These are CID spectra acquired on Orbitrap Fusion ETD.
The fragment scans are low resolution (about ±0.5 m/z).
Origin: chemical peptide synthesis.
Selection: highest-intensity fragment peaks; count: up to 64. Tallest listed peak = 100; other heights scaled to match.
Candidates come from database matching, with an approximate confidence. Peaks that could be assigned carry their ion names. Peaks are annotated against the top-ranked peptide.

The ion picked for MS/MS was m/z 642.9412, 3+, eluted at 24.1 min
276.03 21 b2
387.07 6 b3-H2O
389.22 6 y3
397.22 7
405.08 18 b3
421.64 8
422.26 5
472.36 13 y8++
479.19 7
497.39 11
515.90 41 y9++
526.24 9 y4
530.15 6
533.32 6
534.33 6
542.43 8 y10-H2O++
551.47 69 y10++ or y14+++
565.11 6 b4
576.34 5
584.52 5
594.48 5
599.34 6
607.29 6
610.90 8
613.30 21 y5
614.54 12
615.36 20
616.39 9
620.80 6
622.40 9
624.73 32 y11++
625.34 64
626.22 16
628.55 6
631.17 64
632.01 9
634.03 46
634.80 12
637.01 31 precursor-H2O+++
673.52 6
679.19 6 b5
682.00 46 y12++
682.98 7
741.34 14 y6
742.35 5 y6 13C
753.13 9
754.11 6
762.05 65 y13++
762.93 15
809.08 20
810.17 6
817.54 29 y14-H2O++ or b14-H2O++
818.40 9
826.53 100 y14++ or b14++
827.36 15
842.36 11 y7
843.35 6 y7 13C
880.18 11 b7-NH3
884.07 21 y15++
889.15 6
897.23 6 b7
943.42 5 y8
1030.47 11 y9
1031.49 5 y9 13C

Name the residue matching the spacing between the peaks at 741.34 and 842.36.
The peaks are 101.02 apart, matching threonine (T) with residue mass 101.05.

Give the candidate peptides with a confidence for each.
{"C(cam)DEC(cam)NFASTTQSHLTR": "confident"}

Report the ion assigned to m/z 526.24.
The peak at m/z 526.24 is y4: the last 4 residues (HLTR), charge 1+.

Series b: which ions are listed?
b2, b3, b4, b5 and b7.